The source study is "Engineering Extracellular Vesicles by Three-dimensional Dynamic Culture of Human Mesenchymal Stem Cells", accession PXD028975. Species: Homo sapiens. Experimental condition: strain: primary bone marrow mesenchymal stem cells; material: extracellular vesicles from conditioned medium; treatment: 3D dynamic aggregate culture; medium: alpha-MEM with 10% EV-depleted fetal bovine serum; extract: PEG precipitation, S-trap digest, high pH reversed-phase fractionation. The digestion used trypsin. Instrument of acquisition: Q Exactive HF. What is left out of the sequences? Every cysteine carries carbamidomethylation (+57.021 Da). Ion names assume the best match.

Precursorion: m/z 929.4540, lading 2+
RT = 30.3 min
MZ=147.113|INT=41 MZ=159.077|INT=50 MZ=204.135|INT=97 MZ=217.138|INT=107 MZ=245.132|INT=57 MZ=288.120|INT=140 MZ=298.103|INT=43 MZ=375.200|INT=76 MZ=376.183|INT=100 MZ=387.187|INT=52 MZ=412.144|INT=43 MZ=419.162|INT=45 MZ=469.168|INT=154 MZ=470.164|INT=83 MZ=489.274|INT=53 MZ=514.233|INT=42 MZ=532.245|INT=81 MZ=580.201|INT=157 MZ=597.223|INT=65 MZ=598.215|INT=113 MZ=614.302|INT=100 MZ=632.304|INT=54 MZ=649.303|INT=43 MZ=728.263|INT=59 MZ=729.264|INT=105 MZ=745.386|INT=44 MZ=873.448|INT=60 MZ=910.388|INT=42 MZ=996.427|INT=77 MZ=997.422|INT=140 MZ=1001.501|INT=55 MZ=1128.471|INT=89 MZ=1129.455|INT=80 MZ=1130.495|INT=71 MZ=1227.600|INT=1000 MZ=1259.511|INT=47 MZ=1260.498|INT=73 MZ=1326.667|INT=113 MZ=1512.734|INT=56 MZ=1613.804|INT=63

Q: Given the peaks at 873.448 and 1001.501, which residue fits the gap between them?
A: With a residue mass of 128.059, glutamine (Q) matches the gap of 128.053.

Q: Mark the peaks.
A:
m/z 159.08: internal-TG
m/z 217.14: a2
m/z 245.13: b2
m/z 288.12: internal-TGE
m/z 387.19: internal-TGEV
m/z 514.23: b5-H2O
m/z 532.25: b5
m/z 614.30: y10²⁺
m/z 632.30: y5
m/z 745.39: y6
m/z 873.45: y7
m/z 1001.50: y8
m/z 1227.60: y10
m/z 1326.67: y11
m/z 1512.73: y13
m/z 1613.80: y14

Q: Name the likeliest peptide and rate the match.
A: MLTGEVPEQQLEEAQR [0.99]

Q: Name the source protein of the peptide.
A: Collagen alpha-3(VI) chain (COL6A3, P12111), residues 2742 to 2757.

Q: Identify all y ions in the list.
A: y5, y6, y7, y8, y10, y11, y13 and y14.